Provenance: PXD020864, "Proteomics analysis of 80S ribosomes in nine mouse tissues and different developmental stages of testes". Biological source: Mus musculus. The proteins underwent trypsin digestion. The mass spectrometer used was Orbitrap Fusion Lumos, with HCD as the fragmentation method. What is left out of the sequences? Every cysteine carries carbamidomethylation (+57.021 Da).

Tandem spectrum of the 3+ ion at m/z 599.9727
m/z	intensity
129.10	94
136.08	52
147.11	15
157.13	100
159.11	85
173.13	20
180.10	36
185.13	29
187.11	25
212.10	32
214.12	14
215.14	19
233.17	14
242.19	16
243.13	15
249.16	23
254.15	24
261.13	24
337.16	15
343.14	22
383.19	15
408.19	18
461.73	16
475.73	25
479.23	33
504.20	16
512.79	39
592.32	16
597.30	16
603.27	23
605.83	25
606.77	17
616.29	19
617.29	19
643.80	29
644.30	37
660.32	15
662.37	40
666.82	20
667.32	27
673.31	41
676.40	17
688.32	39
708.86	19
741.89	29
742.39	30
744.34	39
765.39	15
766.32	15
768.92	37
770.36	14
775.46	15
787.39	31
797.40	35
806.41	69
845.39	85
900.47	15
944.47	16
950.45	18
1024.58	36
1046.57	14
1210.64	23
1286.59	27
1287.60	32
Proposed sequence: SVEALDHDGVVEMIRK
P(correct): 90%
PTMs: none; Theoretical neutral mass: 1796.9091 Da; Precursor mass error: -7.1 ppm; Explained intensity: 22%; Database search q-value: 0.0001; From protein: Na(+)/H(+) exchange regulatory cofactor NHE-RF3 (Pdzk1, Q9JIL4); Location: 295-310; Species: Mus musculus; Neutral mass: 1796.896 Da
Fragment matches: y1-18 (129.10), y1 (147.11), a2 (159.11), b2 (187.11), y10^2 (592.32), b12-18^2 (617.29), y13^2 (741.89), y6 (775.46), y14-18^2 (797.40), y14^2 (806.41), y9 (1046.57)
Probably co-isolated: ALNDHHVYLEGTLLKPNMVTAGHACTK (5+, m/z 598.91): b2 (185.13), y3 (408.19), y4 (479.23), y5 (616.29), y6 (673.31), b6 (688.32), y7 (744.34), b7 (787.39), y8 (845.39), y9 (944.47), b8 (950.45), y12 (1286.59)